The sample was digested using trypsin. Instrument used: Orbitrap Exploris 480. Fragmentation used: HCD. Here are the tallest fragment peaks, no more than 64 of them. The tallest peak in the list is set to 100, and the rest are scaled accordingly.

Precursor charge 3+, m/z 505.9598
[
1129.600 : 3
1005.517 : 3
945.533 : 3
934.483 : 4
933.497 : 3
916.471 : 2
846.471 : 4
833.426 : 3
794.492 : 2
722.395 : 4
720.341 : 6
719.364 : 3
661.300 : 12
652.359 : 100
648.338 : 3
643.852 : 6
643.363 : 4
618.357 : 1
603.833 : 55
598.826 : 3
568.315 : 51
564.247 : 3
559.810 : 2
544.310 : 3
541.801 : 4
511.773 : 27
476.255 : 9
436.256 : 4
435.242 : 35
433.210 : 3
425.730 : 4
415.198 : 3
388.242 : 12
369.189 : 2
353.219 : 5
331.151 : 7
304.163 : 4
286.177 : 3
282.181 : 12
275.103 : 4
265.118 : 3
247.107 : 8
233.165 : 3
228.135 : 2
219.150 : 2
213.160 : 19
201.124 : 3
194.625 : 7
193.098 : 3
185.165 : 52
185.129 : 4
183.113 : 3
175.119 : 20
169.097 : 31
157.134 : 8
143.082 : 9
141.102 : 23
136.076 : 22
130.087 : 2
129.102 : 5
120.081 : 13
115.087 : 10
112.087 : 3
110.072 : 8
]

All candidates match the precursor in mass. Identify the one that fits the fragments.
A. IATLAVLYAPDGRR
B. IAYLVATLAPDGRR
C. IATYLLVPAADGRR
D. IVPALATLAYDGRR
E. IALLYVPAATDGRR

Choice D (IVPALATLAYDGRR).

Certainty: near certain, 99%
Peaks accounted for: [(175.119, "y1"), (388.242, "y3"), (194.625, "y3^2"), (369.189, "y6^2"), (425.730, "y7^2"), (476.255, "y8^2"), (511.773, "y9^2"), (568.315, "y10^2"), (603.833, "y11^2"), (652.359, "y12^2"), (435.242, "y12^3"), (213.160, "b2"), (719.364, "y6-18"), (720.341, "y6-17"), (833.426, "y7-17"), (933.497, "y8-18"), (934.483, "y8-17"), (1005.517, "y9-17"), (643.852, "y12-17^2"), (185.165, "a2"), (141.102, "PA-28 internal"), (157.134, "AL-28 internal"), (169.097, "PA internal"), (185.129, "AL internal"), (282.181, "PAL internal"), (286.177, "LAT internal"), (353.219, "PALA internal"), (112.087, "imm(R-17)"), (136.076, "imm(Y)")]